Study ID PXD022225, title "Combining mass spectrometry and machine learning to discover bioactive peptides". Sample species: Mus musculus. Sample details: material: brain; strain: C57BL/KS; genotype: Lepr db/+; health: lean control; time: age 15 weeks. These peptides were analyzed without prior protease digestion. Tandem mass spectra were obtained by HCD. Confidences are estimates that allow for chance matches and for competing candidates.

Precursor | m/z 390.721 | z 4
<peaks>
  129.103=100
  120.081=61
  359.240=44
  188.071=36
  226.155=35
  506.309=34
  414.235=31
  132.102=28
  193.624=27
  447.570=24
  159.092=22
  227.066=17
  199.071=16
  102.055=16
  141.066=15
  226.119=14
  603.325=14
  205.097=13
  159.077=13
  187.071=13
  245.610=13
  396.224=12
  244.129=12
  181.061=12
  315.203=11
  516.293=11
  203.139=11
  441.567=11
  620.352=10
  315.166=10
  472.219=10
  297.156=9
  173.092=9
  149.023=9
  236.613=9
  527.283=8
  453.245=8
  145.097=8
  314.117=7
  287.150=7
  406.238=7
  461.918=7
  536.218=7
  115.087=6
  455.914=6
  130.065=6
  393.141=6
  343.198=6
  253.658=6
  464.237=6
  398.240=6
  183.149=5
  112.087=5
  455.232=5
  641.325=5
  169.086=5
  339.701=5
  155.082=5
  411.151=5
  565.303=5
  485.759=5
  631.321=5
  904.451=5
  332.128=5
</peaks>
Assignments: 132.102 is y1 | 203.139 is y2 | 359.240 is y3 | 506.309 is y4 | 253.658 is y4^2 | 620.352 is y5 | 187.071 is b2 | 315.166 is b3 | 414.235 is b4 | 406.238 is b8^2 | 453.245 is b12^3 | 603.325 is y5-NH3 | 904.451 is y8-NH3 | 565.303 is y10-NH3^2 | 297.156 is b3-H2O | 396.224 is b4-H2O | 159.077 is a2 | 343.198 is int DKV | 398.240 is int PKTA | 527.283 is int PKTAE | 641.325 is int PKTAEN | 102.055 is imm. E | 112.087 is imm. R-NH3 | 120.081 is imm. F
Candidate: ADKVPKTAENFRAL, 99%
Modifications: none | Monoisotopic mass: 1558.8467 Da | Share of listed intensity explained: 41% | Cleavages seen: 9 of 13 | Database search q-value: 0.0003 | Organism: Mus musculus